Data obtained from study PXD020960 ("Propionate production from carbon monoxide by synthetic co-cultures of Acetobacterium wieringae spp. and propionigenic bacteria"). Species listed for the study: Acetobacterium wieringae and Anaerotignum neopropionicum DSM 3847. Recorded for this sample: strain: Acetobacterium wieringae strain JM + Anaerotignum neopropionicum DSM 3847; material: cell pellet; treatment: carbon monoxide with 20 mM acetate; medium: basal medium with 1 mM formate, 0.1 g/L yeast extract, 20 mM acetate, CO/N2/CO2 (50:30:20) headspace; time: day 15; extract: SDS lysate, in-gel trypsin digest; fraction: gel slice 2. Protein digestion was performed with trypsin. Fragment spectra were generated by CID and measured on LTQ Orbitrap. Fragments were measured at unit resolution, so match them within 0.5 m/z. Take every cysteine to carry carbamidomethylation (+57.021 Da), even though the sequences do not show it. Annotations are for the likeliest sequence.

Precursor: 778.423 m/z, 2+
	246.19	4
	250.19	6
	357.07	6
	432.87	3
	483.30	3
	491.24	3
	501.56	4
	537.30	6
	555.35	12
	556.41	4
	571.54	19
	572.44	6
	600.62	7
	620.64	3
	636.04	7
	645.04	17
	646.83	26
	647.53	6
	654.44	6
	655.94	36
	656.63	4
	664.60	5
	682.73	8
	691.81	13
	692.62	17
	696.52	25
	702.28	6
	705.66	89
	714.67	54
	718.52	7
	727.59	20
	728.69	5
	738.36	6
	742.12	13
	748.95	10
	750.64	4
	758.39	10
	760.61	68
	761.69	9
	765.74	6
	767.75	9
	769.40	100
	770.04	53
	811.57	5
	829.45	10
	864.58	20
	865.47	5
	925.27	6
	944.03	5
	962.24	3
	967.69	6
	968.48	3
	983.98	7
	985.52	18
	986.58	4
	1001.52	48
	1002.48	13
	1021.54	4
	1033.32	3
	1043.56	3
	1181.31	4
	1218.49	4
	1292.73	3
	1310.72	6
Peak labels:
m/z 769.40: p-H2O^2
m/z 705.66: b13^2
m/z 1001.52: y8
m/z 655.94: b12^2
m/z 864.58: y7
m/z 727.59: y6
m/z 571.54: y5
m/z 985.52: b9
m/z 692.62: y12-H2O^2 or b7
m/z 645.04: y11^2
m/z 1002.48: y8 13C
m/z 555.35: b6
m/z 829.45: b8
m/z 1310.72: b12
m/z 250.19: b3-H2O
m/z 572.44: y5 13C
m/z 537.30: b6-H2O
m/z 967.69: b9-H2O
m/z 811.57: b8-H2O
m/z 865.47: y7 13C
m/z 728.69: y6 13C
m/z 501.56: y8^2
m/z 246.19: y2
m/z 986.58: b9 13C
m/z 556.41: b6 13C
m/z 432.87: y7^2
m/z 1292.73: b12-H2O
Assignment: GPIATDHHRPVEVK
Conf.: almost certain, 99%
Not ruled out: n/a
Mods: none
Calculated monoisotopic mass: 1554.8267 Da
Share of listed intensity explained: 54%
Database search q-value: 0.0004
Organism: Acetobacterium wieringae
Precursor neutral mass: 1554.831 Da